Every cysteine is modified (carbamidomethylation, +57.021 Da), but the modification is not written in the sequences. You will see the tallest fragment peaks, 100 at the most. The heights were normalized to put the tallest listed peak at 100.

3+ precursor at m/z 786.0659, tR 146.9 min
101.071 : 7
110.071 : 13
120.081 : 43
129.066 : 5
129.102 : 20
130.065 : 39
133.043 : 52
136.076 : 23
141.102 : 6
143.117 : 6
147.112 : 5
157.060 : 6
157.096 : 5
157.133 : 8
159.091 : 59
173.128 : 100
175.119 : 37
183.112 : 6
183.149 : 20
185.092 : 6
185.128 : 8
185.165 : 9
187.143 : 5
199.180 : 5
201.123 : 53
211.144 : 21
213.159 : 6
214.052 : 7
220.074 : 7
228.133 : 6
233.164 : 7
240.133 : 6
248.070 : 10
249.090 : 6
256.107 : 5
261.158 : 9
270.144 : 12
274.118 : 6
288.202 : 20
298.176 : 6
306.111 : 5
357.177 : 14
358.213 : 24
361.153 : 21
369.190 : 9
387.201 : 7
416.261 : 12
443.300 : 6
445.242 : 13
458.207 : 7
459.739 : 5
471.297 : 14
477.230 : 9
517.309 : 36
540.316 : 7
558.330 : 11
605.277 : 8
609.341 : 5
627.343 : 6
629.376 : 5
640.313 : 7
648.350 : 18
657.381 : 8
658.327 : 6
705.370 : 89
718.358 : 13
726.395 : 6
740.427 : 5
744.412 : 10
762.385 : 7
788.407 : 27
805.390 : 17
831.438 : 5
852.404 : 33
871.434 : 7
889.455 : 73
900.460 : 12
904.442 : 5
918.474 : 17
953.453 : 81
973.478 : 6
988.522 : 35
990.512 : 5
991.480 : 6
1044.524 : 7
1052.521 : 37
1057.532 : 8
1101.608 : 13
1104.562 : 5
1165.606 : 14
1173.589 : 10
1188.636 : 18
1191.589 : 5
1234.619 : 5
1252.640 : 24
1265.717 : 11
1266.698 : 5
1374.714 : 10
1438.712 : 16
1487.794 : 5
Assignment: SLCSPIFLWSLVTM[Oxidation]GMTQLR, probability 0.99
Elemental formula: C105H170N26O29S3 | Precursor mass error: -1.3 ppm | Explained intensity: 77% | Bond coverage: 16 of 19 | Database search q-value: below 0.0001 | Taxon: Mus musculus | Residues the ladder does not order: S1-L2, S4-I6
Marked peaks: {"y1": 175.119, "y2": 288.202, "y3": 416.261, "y4": 517.309, "y5": 648.350, "y6": 705.370, "y7": 852.404, "y8": 953.453, "y8++": 477.230, "y9": 1052.521, "y10": 1165.606, "y11": 1252.640, "y12": 1438.712, "b2": 201.123, "b3": 361.153, "b6": 658.327, "b7": 805.390, "b8": 918.474, "b9": 1104.562, "b10": 1191.589, "y7-CH4SO": 788.407, "y8-CH4SO": 889.455, "y9-CH4SO": 988.522, "y10-CH4SO": 1101.608, "y11-CH4SO": 1188.636, "y11-H2O": 1234.619, "y12-CH4SO": 1374.714, "y13-CH4SO": 1487.794, "b2-H2O": 183.112, "b6-H2O": 640.313, "b8-H2O": 900.460, "a2": 173.128, "int(SP-CO)": 157.096, "int(PI-CO)": 183.149, "int(SP)": 185.092, "int(LV-CO)": 185.165, "int(PI)": 211.144, "int(LV)": 213.159, "int(CS-CO)": 220.074, "int(IF-CO)": 233.164, "int(CS)": 248.070, "int(TM[Oxidation])": 249.090, "int(WS-H2O)": 256.107, "int(IF)": 261.158, "int(WS)": 274.118, "int(SPI)": 298.176, "int(TM[Oxidation]G)": 306.111, "int(PIF)": 358.213, "int(LWS-H2O)": 369.190, "int(LWS)": 387.201, "int(SPIF)": 445.242, "int(LCSP)": 458.207, "int(PIFL)": 471.297, "int(PIFLWS)": 744.412, "immonium Q": 101.071, "immonium F": 120.081, "immonium C(cam)": 133.043, "immonium W": 159.091}

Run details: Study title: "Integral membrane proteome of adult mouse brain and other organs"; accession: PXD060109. The material is from Mus musculus. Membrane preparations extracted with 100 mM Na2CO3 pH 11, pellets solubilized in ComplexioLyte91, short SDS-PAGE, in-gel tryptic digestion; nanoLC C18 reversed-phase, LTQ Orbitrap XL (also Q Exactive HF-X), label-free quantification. The sample: genotype: wild type; material: lung; extract: integral membrane fraction (carbonate-extracted); time: adult. The proteins underwent trypsin digestion.